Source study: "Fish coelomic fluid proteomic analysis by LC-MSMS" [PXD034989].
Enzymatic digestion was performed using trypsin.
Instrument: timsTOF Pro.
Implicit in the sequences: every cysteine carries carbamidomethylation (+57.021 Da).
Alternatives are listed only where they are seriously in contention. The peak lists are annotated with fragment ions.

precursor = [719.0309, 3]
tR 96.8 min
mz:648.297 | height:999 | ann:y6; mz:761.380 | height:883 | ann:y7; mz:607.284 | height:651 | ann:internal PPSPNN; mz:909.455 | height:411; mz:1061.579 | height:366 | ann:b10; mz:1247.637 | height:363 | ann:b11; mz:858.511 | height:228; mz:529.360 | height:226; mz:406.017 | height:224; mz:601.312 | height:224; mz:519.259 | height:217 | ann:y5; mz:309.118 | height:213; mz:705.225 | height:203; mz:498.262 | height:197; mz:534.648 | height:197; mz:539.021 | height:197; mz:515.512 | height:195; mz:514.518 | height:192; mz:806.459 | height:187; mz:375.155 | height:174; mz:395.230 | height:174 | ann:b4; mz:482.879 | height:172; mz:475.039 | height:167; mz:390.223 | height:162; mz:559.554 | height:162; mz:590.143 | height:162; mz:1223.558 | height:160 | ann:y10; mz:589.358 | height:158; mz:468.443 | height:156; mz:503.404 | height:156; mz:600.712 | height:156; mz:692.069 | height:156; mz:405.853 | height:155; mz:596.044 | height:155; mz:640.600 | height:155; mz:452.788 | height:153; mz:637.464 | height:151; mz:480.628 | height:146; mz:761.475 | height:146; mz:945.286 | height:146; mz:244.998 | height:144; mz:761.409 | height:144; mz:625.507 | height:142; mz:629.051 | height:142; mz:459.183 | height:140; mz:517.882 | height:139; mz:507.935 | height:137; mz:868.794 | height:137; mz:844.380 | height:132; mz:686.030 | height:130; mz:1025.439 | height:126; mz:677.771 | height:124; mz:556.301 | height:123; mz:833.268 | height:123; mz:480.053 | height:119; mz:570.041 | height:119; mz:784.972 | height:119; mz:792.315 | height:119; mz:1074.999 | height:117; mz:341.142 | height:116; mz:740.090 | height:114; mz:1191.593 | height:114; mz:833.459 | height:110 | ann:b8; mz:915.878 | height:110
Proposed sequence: IPPSPNNIVEWFIEEGGTR
Match probability: 90%
Chemical formula: C98H147N25O30 | Error: -1.7 ppm | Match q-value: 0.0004 | Residues whose order the peaks leave open: I1-S4, P5-I8, E15-R19